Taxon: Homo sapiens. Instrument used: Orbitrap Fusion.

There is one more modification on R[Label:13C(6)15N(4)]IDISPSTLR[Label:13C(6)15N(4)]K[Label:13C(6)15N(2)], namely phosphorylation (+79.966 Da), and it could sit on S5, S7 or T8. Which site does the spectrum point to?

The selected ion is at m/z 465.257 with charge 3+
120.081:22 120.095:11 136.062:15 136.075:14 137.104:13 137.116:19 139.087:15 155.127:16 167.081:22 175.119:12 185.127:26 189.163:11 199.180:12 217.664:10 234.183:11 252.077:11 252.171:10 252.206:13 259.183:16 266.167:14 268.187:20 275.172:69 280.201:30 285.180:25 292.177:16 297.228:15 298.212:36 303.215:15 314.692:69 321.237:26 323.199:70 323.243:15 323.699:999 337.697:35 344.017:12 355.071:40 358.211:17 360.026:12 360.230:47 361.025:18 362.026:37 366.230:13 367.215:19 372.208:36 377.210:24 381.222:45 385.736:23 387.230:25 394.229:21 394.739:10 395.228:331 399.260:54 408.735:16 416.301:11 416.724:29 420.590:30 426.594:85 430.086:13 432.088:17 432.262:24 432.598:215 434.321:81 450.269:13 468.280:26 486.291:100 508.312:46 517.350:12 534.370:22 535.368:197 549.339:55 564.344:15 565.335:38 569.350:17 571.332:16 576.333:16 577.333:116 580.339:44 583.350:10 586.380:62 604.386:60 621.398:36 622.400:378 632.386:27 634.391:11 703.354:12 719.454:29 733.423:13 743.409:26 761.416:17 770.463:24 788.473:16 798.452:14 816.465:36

The modified residue is S5: R[Label:13C(6)15N(4)]IDIS[Phospho]PSTLR[Label:13C(6)15N(4)]K[Label:13C(6)15N(2)]. Looking at y(6)^2+ at 360.230, y(5) at 622.400 and y(6) at 719.454, the match is with S5, not with S7. Ion(s) y(6)^2+ at 360.230, y(4) at 535.368 and y(5) at 622.400: match for S5, no match for T8.

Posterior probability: 99%
Annotation: 155.127 = y(1) +K[Label:13C(6)15N(2)]; 321.237 = y(2) +R[Label:13C(6)15N(4)]; 434.321 = y(3) +L; 217.664 = y(3)^2+; 535.368 = y(4) +T; 268.187 = y(4)^2+; 622.400 = y(5) +S; 719.454 = y(6) +P; 360.230 = y(6)^2+; 280.201 = b(2) +R[Label:13C(6)15N(4)]I; 395.228 = b(3) +D; 508.312 = b(4) +I; 137.116 = y(1)-18; 259.183 = y(4)-18^2+; 604.386 = y(5)-18; 788.473 = y(7)-98; 394.739 = y(7)-98^2+; 565.335 = y(10)-98^2+; 577.333 = b(5)-98; 337.697 = b(6)-98^2+; 761.416 = b(7)-98; 571.332 = b(10)-98^2+; 252.206 = a(2); 432.598 = precursor-98^3+; 468.280 = internal STLR[Label:13C(6)15N(4)]